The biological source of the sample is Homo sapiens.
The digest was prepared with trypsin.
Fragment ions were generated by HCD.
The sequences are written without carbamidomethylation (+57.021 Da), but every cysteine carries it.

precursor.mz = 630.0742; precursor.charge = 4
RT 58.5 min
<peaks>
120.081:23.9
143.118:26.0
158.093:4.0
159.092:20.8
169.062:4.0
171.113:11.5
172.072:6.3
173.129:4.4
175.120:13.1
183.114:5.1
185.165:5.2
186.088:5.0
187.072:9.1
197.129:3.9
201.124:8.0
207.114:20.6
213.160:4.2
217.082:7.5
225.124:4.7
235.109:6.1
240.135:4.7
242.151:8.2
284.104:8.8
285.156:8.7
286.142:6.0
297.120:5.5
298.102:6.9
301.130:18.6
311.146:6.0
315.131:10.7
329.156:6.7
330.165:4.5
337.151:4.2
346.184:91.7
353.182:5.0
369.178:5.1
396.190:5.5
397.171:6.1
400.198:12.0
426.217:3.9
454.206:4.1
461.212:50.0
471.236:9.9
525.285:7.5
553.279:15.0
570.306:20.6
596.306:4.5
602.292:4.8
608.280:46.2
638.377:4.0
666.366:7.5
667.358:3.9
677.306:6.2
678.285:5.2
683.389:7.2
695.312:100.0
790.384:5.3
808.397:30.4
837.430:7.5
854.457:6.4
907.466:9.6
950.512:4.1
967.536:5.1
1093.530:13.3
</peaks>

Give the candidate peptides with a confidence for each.
AVWNVLGNLSEIQGEVLSFDGNR
Match probability: 99%

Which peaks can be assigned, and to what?
175.12 is y1 | 346.18 is y3 | 461.21 is y4 | 608.28 is y5 | 695.31 is y6 | 808.40 is y7 | 907.47 is y8 | 1093.53 is y10 | 171.11 is b2 | 471.24 is b4 | 570.31 is b5 | 683.39 is b6 | 854.46 is b8 | 967.54 is b9 | 158.09 is y1-NH3 | 329.16 is y3-NH3 | 677.31 is y6-H2O | 678.29 is y6-NH3 | 790.38 is y7-H2O | 396.19 is y7-NH3(2+) | 602.29 is y11-H2O(2+) | 454.21 is b4-NH3 | 553.28 is b5-NH3 | 666.37 is b6-NH3 | 837.43 is b8-NH3 | 950.51 is b9-NH3 | 143.12 is a2 | 169.06 is int. GE-H2O | 172.07 is int. GN | 173.13 is int. LS-CO | 183.11 is int. LS-H2O | 185.17 is int. VL-CO | 186.09 is int. QG | 187.07 is int. GE | 201.12 is int. LS | 207.11 is int. SF-CO | 213.16 is int. VL | 217.08 is int. SE | 235.11 is int. SF | 242.15 is int. IQ | 285.16 is int. LGN | 286.14 is int. GEV | 297.12 is int. QGE-H2O | 301.13 is int. WN | 315.13 is int. QGE | 330.17 is int. LSE | 400.20 is int. VWN | 120.08 is imm F | 159.09 is imm W

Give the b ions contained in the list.
b2, b4, b5, b6, b8 and b9.

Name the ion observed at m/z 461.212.
The signal at m/z 461.212 is annotated y4: the last 4 residues (DGNR), charge 1+.

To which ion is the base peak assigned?
The ion y6 gives the peak at m/z 695.312; it corresponds to the last 6 residues (SFDGNR), charge 1+.

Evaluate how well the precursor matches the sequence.
Against the calculated m/z of 630.0738, the error is +0.7 ppm.